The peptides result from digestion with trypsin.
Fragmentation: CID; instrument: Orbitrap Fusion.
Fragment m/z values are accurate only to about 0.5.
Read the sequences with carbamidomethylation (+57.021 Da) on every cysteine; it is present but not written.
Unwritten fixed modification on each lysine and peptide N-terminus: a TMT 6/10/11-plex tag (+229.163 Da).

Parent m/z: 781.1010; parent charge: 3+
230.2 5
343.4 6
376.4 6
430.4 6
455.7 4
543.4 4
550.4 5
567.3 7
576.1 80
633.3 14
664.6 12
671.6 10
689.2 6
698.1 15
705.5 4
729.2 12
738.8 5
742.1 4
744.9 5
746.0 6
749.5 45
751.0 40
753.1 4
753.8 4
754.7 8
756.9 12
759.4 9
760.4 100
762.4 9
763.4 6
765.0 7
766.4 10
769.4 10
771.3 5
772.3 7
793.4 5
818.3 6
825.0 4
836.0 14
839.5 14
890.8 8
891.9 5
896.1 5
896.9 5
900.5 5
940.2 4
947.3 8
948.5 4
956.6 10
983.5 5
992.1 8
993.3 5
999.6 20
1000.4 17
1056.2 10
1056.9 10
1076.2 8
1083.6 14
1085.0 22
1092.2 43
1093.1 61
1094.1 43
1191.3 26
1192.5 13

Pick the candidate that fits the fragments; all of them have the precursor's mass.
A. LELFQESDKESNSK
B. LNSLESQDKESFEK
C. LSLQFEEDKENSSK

LSLQFEEDKENSSK, labeled C. Compare the matched b and y ions: 12 for A, 4 for B and 23 for C.

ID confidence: 99%
Peak annotations:
b1	343.4
y1	376.4
b2	430.4
b3	543.4
y3	550.4
y6 2+	576.1
y7 2+	633.3
y4	664.6
b4	671.6
y8 2+	698.1
y9 2+	762.4
b9-H2O 2+	766.4
y5	793.4
y10 2+	836.0
b10 2+	839.5
b12 2+	940.2
y12 2+	956.6